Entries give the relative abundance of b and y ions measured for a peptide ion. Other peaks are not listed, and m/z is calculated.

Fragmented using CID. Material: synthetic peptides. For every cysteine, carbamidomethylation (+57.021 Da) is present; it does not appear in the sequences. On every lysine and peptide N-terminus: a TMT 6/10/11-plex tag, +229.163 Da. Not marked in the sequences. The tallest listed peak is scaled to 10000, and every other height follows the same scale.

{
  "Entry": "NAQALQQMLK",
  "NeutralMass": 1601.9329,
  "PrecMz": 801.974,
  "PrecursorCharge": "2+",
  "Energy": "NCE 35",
  "mz_values": [376.276, 614.346, 727.430, 1060.639, 543.309, 876.517, 855.489, 989.602, 748.459, 1227.672, 620.400, 983.547, 1114.588, 489.360, 1259.734, 344.213, 415.250, 1188.697, 594.852, 630.371],
  "intensity_values": [10000, 9399, 8701, 8599, 7998, 7598, 7500, 7002, 6699, 6401, 6099, 5898, 5298, 4800, 4500, 3601, 2900, 2600, 100, 100],
  "label": ["y1+", "b4+", "b5+", "y7+", "b3+", "y5+", "b6+", "y6+", "y4+", "b9+", "y3+", "b7+", "b8+", "y2+", "y9+", "b1+", "b2+", "y8+", "y8++", "y9++"]
}

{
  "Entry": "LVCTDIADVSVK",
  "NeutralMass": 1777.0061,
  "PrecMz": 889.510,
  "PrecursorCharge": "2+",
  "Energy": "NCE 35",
  "mz_values": [661.445, 1117.576, 818.428, 960.593, 376.276, 562.376, 1336.698, 847.509, 1435.766, 343.254, 931.512, 1216.645, 442.323, 776.472, 1002.549, 1176.667, 475.344, 602.353, 1075.620, 1303.677, 703.401, 1402.745],
  "intensity_values": [10000, 8999, 8799, 5298, 3301, 3201, 3101, 2900, 2400, 2300, 2200, 2200, 2100, 1899, 1801, 1400, 1300, 1300, 1200, 1100, 800, 700],
  "label": ["y4+", "b8+", "b5+", "y7+", "y1+", "y3+", "y10+", "y6+", "y11+", "b1+", "b6+", "b9+", "b2+", "y5+", "b7+", "y9+", "y2+", "b3+", "y8+", "b10+", "b4+", "b11+"]
}

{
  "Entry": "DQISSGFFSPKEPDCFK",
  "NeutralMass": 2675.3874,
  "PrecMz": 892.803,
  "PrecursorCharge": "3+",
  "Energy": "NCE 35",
  "mz_values": [997.517, 683.375, 739.908, 856.958, 1046.035, 826.956, 1166.606, 345.197, 376.276, 1111.562, 1198.594, 473.256, 798.402, 817.425, 586.340, 783.424, 964.494, 1002.519, 959.003, 1102.577, 523.344, 760.404, 895.455, 1077.532, 1151.067, 673.372, 930.492, 940.004, 1024.497, 691.381, 1478.808, 1565.840, 1781.947, 448.231, 1295.647, 1381.755],
  "intensity_values": [10000, 6602, 3201, 2500, 1899, 1801, 1600, 1500, 1500, 1400, 1300, 1200, 1200, 1200, 1100, 1100, 1100, 1000, 800, 700, 600, 600, 600, 600, 600, 500, 400, 400, 400, 300, 300, 200, 200, 100, 100, 100],
  "label": ["b14++", "y3+", "y8++", "y10++", "y14++", "b11++", "y16++", "b1+", "y1+", "b8+", "b9+", "b2+", "y4+", "b6+", "b3+", "y9++", "b7+", "y13++", "y12++", "y15++", "y2+", "b5+", "y5+", "b15++", "b16++", "b4+", "y11++", "b13++", "y6+", "y7++", "y8+", "y9+", "b12+", "y5++", "b10+", "y7+"]
}

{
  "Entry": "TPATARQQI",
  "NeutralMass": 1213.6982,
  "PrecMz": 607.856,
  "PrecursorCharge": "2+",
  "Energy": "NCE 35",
  "mz_values": [884.495, 331.218, 542.309, 414.250, 671.393, 499.308, 600.355, 478.280, 827.494, 716.405, 615.357, 787.442, 442.751, 544.320],
  "intensity_values": [10000, 3000, 1200, 900, 700, 500, 500, 400, 400, 300, 200, 200, 100, 100],
  "label": ["y8+", "b1+", "b8++", "b6++", "b5+", "b3+", "b4+", "b7++", "b6+", "y6+", "y5+", "y7+", "y8++", "y4+"]
}

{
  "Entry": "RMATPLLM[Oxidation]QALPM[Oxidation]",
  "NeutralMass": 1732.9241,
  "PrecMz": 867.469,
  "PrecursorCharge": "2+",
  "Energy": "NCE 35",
  "mz_values": [835.405, 679.878, 736.420, 1471.833, 644.359, 784.946, 263.106, 722.321, 689.397, 1358.749, 1012.617],
  "intensity_values": [10000, 1801, 1801, 1000, 500, 400, 300, 300, 200, 200, 100],
  "label": ["y7+", "b10++", "b11++", "b11+", "b9++", "b12++", "y2+", "y6+", "b4+", "b10+", "b7+"]
}

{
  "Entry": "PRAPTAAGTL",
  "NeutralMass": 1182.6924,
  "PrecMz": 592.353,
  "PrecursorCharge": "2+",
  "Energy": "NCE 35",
  "mz_values": [526.806, 476.282, 447.772, 894.536, 951.557, 823.499, 412.253, 483.324, 554.361, 233.150, 376.734, 752.462, 630.346, 1052.605, 701.383],
  "intensity_values": [10000, 3501, 2300, 1801, 1600, 1100, 1000, 600, 600, 400, 400, 400, 300, 300, 200],
  "label": ["b9++", "b8++", "b7++", "b7+", "b8+", "b6+", "b6++", "b2+", "b3+", "y2+", "b5++", "b5+", "y7+", "b9+", "y8+"]
}

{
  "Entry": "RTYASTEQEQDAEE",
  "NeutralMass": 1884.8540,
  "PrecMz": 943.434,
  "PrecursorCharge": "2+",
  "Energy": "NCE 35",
  "mz_values": [769.868, 869.908, 805.386, 848.327, 1295.643, 648.325, 712.354, 721.419, 1038.542, 1166.600, 519.775, 909.499, 583.804, 808.451, 1423.702, 591.226, 650.382, 720.268, 1078.417, 1538.728],
  "intensity_values": [10000, 3701, 2000, 1200, 800, 600, 600, 600, 600, 400, 300, 300, 200, 200, 200, 100, 100, 100, 100, 100],
  "label": ["b11++", "b13++", "b12++", "y7+", "b9+", "b9++", "b10++", "b4+", "b7+", "b8+", "b7++", "b6+", "b8++", "b5+", "b10+", "y5+", "b3+", "y6+", "y9+", "b11+"]
}

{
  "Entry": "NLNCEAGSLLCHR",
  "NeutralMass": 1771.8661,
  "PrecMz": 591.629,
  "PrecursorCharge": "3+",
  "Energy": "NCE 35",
  "mz_values": [585.293, 571.340, 715.337, 842.430, 457.297, 472.209, 698.377, 799.884, 421.719, 731.371, 860.413, 785.409, 913.467, 312.178, 393.208, 931.451, 344.213, 175.119, 349.692, 521.759, 988.472, 1075.504, 293.150, 601.774, 658.795, 1042.510, 1188.588],
  "intensity_values": [10000, 7969, 7031, 4688, 4375, 3906, 2812, 2656, 2500, 2344, 2344, 2188, 2031, 1094, 938, 938, 781, 625, 625, 625, 625, 625, 469, 312, 312, 312, 156],
  "label": ["y4+", "b3+", "y12++", "y7+", "b2+", "y3+", "y5+", "b12++", "y7++", "b4+", "b5+", "y6+", "y8+", "y2+", "y6++", "b6+", "b1+", "y1+", "y5++", "y9++", "b7+", "b8+", "y4++", "y10++", "y11++", "y9+", "b9+"]
}

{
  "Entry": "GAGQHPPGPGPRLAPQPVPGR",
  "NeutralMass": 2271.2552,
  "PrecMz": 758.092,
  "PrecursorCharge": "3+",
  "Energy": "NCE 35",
  "mz_values": [796.955, 680.368, 972.542, 958.024, 543.309, 726.407, 874.473, 1049.579, 865.484, 748.428, 669.865, 699.902, 934.547, 653.373, 671.391, 929.513, 993.543, 329.193, 525.314, 821.463, 750.426, 340.688, 358.229, 923.008, 287.192, 415.250, 466.251, 594.354, 810.452, 931.495, 761.926, 622.865, 777.421, 1021.068, 1028.547, 1085.569, 389.214, 428.262, 591.815, 1187.701],
  "intensity_values": [10000, 6401, 4500, 3899, 3000, 2500, 2500, 2500, 2300, 1700, 1600, 1100, 1000, 900, 900, 800, 800, 700, 700, 700, 600, 500, 500, 500, 400, 400, 400, 400, 400, 400, 300, 200, 200, 200, 200, 200, 100, 100, 100, 100],
  "label": ["y16++", "b5+", "b18++", "y19++", "b4+", "b13++", "b7+", "b20++", "y17++", "y15++", "b12++", "y14++", "y9+", "y6+", "y13++", "y18++", "y20++", "y3+", "y5+", "y8+", "y7+", "b5++", "b2+", "b17++", "b1+", "b3+", "b8++", "y11++", "b15++", "b8+", "b14++", "y12++", "b6+", "b19++", "b9+", "b10+", "b6++", "y4+", "b11++", "y11+"]
}

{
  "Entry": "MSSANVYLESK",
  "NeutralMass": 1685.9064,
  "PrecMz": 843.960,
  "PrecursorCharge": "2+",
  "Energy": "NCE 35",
  "mz_values": [819.423, 868.498, 1224.613, 720.355, 463.308, 1326.710, 982.487, 1081.609, 705.434, 1095.571, 592.350, 1239.678, 606.312, 361.211, 535.275, 1152.646, 376.276, 967.566, 448.243, 1311.645, 576.827],
  "intensity_values": [10000, 9502, 8301, 7798, 7202, 6099, 6001, 6001, 5498, 5298, 4700, 3601, 3101, 2900, 2900, 2900, 2800, 2800, 2000, 1801, 200],
  "label": ["b6+", "y5+", "b9+", "b5+", "y2+", "y10+", "b7+", "y7+", "y4+", "b8+", "y3+", "y9+", "b4+", "b1+", "b3+", "y8+", "y1+", "y6+", "b2+", "b10+", "y8++"]
}

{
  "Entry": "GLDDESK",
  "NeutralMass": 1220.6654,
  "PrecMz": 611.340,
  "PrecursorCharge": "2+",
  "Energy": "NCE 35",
  "mz_values": [515.303, 630.330, 707.377, 592.350, 463.308, 759.372, 822.404, 376.276, 287.192, 400.276, 935.488, 846.404],
  "intensity_values": [10000, 8999, 8701, 7900, 4199, 2400, 2000, 1300, 1100, 1100, 700, 600],
  "label": ["b3+", "b4+", "y4+", "y3+", "y2+", "b5+", "y5+", "y1+", "b1+", "b2+", "y6+", "b6+"]
}

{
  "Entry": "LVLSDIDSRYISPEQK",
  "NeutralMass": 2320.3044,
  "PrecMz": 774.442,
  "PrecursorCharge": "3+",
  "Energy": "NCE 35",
  "mz_values": [668.875, 752.932, 985.577, 757.466, 782.930, 730.430, 940.502, 909.496, 990.036, 376.276, 442.323, 614.859, 817.462, 343.254, 504.334, 973.525, 555.407, 696.390, 1093.609, 642.439, 796.448, 870.550, 883.960, 1391.773, 409.234, 633.377, 726.388, 840.444, 844.975, 930.546, 1072.609, 365.718, 625.359],
  "intensity_values": [10000, 7856, 5239, 3333, 2142, 2024, 1190, 833, 833, 714, 714, 714, 714, 595, 595, 595, 476, 476, 476, 357, 357, 357, 357, 357, 238, 238, 238, 238, 238, 238, 238, 119, 119],
  "label": ["y9++", "b11++", "b7+", "b5+", "y11++", "y4+", "y14++", "b14++", "y15++", "y1+", "b2+", "b9++", "y5+", "b1+", "y2+", "b15++", "b3+", "b10++", "y7+", "b4+", "b12++", "b6+", "y13++", "b10+", "y5++", "y3+", "y10++", "y12++", "b13++", "y6+", "b8+", "y4++", "y8++"]
}

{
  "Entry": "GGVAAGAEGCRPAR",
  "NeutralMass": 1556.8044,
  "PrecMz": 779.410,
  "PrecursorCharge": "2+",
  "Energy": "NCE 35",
  "mz_values": [842.457, 716.362, 692.354, 608.309, 1215.610, 514.319, 443.282, 713.414, 343.209, 585.356, 642.377, 916.442, 1383.700, 344.213, 1044.500, 1059.509, 973.463, 1115.537, 636.317, 656.835, 899.478, 287.192, 659.341, 499.310, 845.405, 558.272, 1271.627, 487.235, 1214.606, 1312.663],
  "intensity_values": [10000, 7202, 4800, 3799, 3401, 3201, 2500, 2300, 2200, 2000, 1700, 1300, 1300, 1100, 900, 900, 800, 700, 600, 600, 600, 500, 400, 300, 300, 200, 200, 100, 100, 100],
  "label": ["b8+", "y6+", "b13++", "b11++", "b11+", "b4+", "b3+", "b7+", "y3+", "b5+", "b6+", "y8+", "b13+", "b2+", "y10+", "b10+", "y9+", "y11+", "y13++", "b12++", "b9+", "b1+", "y5+", "y4+", "y7+", "y11++", "y13+", "y9++", "y12+", "b12+"]
}